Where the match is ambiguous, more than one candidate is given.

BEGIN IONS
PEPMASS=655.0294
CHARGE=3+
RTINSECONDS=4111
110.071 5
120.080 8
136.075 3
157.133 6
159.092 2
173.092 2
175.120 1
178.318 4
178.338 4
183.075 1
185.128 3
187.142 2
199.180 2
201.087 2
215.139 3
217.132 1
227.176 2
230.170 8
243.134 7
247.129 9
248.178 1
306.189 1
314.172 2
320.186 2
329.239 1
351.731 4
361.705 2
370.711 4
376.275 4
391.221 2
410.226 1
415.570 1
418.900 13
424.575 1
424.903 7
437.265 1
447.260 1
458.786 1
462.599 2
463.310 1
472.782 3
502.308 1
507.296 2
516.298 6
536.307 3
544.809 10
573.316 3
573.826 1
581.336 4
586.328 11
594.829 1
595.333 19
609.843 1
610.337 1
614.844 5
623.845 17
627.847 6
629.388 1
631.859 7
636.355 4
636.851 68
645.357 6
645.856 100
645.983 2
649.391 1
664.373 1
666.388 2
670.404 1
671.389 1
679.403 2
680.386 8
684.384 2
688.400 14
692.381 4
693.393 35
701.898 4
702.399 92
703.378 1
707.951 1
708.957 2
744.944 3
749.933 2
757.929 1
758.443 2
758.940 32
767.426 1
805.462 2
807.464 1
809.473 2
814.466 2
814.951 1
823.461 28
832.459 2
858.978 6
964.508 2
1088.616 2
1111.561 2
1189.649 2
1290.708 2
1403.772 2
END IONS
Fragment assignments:
internal AL-CO	157.133
internal EA-CO	173.092
internal EA-H2O	183.075
internal AL	185.128
internal TL-CO	187.142
internal LL-CO	199.180
internal EA	201.087
internal TL	215.139
internal LL	227.176
tag ion	230.170
internal LE	243.134
y2	247.129
internal LEA	314.172
b2²⁺	351.731
b4²⁺	437.265
b5²⁺	472.782
b6-H2O²⁺	507.296
b6²⁺	516.298
b7²⁺	544.809
b8-H2O²⁺	586.328
b8²⁺	595.333
b9-H2O²⁺	636.851
b9²⁺	645.856
b10-H2O²⁺	693.393
b10²⁺	702.399
b11-H2O²⁺	749.933
b11²⁺	758.940
b12-NH3²⁺	814.951
b12²⁺	823.461
b13²⁺	858.978
b7	1088.616
b8	1189.649
b9	1290.708
Interpretation: (+229.16)-K(+229.16)DGNASGTTLLEALD
Reliability: 99%
Other contenders: -
Formula: C78[13C]8H145N19[15N]2O30
Mass error: -0.6 ppm
Intensity explained: 70%
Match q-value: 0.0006
Observed mass: 1962.066 Da
Peptide ends: one end was not made by the enzyme
Order not shown by the fragments: K1-D2, G3-N4, L14-D15

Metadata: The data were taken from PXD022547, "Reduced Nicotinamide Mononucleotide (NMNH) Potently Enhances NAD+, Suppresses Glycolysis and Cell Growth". Taxon: Homo sapiens. Recorded for this sample: material: cultured cells. The protease used was trypsin. The instrument in this experiment was Orbitrap Fusion Lumos; ions were fragmented by HCD.